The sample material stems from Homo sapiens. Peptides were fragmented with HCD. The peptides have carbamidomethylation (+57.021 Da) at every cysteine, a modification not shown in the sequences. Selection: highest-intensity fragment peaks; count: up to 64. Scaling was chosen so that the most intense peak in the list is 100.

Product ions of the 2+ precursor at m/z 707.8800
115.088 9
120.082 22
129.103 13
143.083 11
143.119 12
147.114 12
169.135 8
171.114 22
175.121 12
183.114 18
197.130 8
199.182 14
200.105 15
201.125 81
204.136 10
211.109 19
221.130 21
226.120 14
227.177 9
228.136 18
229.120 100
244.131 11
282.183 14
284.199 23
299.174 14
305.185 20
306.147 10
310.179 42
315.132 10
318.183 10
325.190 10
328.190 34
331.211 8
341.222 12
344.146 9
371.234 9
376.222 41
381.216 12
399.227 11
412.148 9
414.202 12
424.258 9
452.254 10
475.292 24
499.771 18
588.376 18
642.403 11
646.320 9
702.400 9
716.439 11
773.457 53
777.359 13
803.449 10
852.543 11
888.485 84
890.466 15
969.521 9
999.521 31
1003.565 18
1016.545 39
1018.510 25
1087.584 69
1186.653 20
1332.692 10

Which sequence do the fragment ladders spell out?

Converting the precursor at m/z 707.8800 (2+) to neutral mass gives 1413.745 Da.

y fragments, read from the C-terminus, starting with one water and one proton (19.018):
y1 147.114: +128.096 = K
y3 305.185: +158.071 = perhaps A + S, or G + T (order unknown)
y4 376.222: +71.037 = A
y5 475.292: +99.070 = V
y6 588.376: +113.084 = L/I
y? 716.439: +128.063 = perhaps Q, or A + G (order unknown)
y? 773.457: +57.018 = G
y? 888.485: +115.028 = D
y? 1016.545: +128.060 = Q
y? 1087.584: +71.039 = A
y? 1186.653: +99.069 = V
The gap from the last y ion to the whole peptide (MH+) is 228.10, which corresponds to perhaps D + L/I, or E + V, or M + P, or N + N (order unknown)

From the N-terminus, the b series, with one proton (1.007) as its origin:
b2 229.120: +228.113 = perhaps D + L/I, or E + V, or M + P (order unknown)
b3 328.190: +99.070 = V
b4 399.227: +71.037 = A

What the steps support is {228.113}VAQDG{128.063}LVA{158.071}K; they leave the rest open. Leu and Ile weigh the same, so both are written L.

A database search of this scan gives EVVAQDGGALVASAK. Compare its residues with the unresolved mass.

EV weighs 228.111, for the gap of 228.113.
GA weighs 128.059, for the gap of 128.063.
SA weighs 158.069, for the gap of 158.071.
Total: 1413.746 Da calculated, 1413.745 Da from the precursor.

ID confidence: highly likely
Matched peaks:
- 129.103: y1-18
- 143.119: int. VA-28
- 147.114: y1
- 171.114: int. VA
- 200.105: int. AQ
- 201.125: a2
- 211.109: b2-18
- 229.120: b2
- 284.199: int. ALV
- 299.174: int. VAQ
- 305.185: y3
- 310.179: b3-18
- 315.132: int. AQD
- 328.190: b3
- 341.222: int. GALV
- 371.234: a4
- 376.222: y4
- 381.216: b4-18
- 399.227: b4
- 414.202: int. VAQD
- 475.292: y5
- 499.771: y11-18(2+)
- 588.376: y6
- 716.439: y8
- 773.457: y9
- 888.485: y10
- 999.521: y11-17
- 1016.545: y11
- 1087.584: y12
- 1186.653: y13